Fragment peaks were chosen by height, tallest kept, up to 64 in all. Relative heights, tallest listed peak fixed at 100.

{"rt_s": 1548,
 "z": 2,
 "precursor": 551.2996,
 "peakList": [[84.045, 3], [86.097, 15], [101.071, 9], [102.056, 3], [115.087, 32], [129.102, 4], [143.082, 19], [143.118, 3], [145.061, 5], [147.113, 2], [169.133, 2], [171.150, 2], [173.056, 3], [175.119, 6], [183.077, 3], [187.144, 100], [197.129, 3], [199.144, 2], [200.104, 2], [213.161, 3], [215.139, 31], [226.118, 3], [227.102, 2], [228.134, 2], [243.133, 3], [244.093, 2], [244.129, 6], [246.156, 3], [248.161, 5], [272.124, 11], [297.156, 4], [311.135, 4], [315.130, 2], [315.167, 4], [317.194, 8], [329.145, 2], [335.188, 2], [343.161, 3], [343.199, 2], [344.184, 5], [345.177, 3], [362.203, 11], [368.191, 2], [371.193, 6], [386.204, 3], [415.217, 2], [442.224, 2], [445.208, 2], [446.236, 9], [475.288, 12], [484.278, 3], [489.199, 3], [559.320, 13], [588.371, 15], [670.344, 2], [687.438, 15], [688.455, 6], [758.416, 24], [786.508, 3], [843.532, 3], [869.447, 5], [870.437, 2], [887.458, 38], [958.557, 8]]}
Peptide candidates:
* TLEAQLEAAR (confidence 0.99)
Modified residues: none
Mass error: +1.9 ppm
Intensity explained: 70%
Cleavages seen: 8 of 9
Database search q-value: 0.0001
Taxon: Myxococcus xanthus
Measured neutral mass: 1100.585 Da
Order not fixed by the main ion series: T1-L2
Marked peaks: imm(E-18) = 84.045 | imm(L/I) = 86.097 | imm(Q) = 101.071 | imm(E) = 102.056 | int AA-28 = 115.087 | int AA = 143.082 | y1 = 175.119 | a2 = 187.144 | b2-18 = 197.129 | int AQ = 200.104 | b2 = 215.139 | int LE = 243.133 | y2 = 246.156 | int EAA = 272.124 | int EAQ-18 = 311.135 | y3 = 317.194 | int EAQ = 329.145 | y6-18^2 = 335.188 | b3 = 344.184 | int QLE = 371.193 | b4 = 415.217 | y4 = 446.236 | y5 = 559.320 | y7 = 758.416 | y8-18 = 869.447 | y8-17 = 870.437 | y8 = 887.458

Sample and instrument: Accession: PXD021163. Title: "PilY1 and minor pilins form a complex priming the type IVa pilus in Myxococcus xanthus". The material is from Myxococcus xanthus DK 1622. The sample: strain: DK1622 derivative. Cleavage enzyme: trypsin. The experiment used Q Exactive as its mass spectrometer.